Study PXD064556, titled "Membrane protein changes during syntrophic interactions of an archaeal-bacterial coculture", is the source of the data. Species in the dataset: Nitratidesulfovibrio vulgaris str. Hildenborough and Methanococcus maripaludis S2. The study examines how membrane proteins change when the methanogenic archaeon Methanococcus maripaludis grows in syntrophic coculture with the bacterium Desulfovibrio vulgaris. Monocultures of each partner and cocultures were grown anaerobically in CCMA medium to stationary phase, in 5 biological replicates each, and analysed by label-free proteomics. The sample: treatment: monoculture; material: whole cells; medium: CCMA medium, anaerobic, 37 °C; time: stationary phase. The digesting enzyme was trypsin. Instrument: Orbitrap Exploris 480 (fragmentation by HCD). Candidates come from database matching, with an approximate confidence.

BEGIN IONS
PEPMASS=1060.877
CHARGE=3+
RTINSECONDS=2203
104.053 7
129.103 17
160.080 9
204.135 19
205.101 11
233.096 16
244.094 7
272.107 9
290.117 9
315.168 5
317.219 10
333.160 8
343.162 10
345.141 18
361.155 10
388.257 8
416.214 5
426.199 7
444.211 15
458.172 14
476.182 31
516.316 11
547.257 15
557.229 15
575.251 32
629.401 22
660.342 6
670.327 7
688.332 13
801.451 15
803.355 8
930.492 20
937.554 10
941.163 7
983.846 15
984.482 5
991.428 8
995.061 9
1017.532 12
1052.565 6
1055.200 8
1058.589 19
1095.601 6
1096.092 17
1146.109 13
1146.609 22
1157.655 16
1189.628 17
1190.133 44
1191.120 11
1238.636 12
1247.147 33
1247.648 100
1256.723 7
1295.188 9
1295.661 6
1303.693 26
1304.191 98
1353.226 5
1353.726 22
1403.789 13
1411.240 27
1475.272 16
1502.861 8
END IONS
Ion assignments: 204.135 [y2+], 317.219 [y3+], 388.257 [y4+], 516.316 [y6+], 629.401 [y7+], 801.451 [y9+], 930.492 [y10+], 1058.589 [y11+], 1157.655 [y12+], 1256.723 [y13+], 1403.789 [y14+], 1502.861 [y15+], 1095.601 [y21++], 1146.109 [y22++], 1189.628 [y23++], 1247.147 [y24++], 1303.693 [y25++], 1353.226 [y26++], 233.096 [b2+], 290.117 [b3+], 361.155 [b4+], 476.182 [b5+], 575.251 [b6+], 688.332 [b7+], 803.355 [b8+], 129.103 [y1-H2O+], 1238.636 [y24-NH3++], 272.107 [b3-H2O+], 458.172 [b5-H2O+], 670.327 [b7-H2O+], 205.101 [a2+], 333.160 [a4+], 547.257 [a6+], 660.342 [a7+], 1055.200 [precursor-NH3+++], 244.094 [internal GAD], 315.168 [internal KEG], 343.162 [internal GADV], 345.141 [internal TGAD], 104.053 [imm. M], 1146.609 [y22++ iso1], 1190.133 [y23++ iso1]
Peptide: MTGADVIDSTSDDEKIVFVVKEGDIGAAIGK
Reliability: confident, 99%
PTMs: none
Elemental formula: C137H226N34O50S
Calculated monoisotopic mass: 3179.5908 Da
Bond coverage: 21 of 30
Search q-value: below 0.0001
Source protein: Probable transcription termination protein NusA (nusA, Q6LXI5)
Measured neutral mass: 3179.609 Da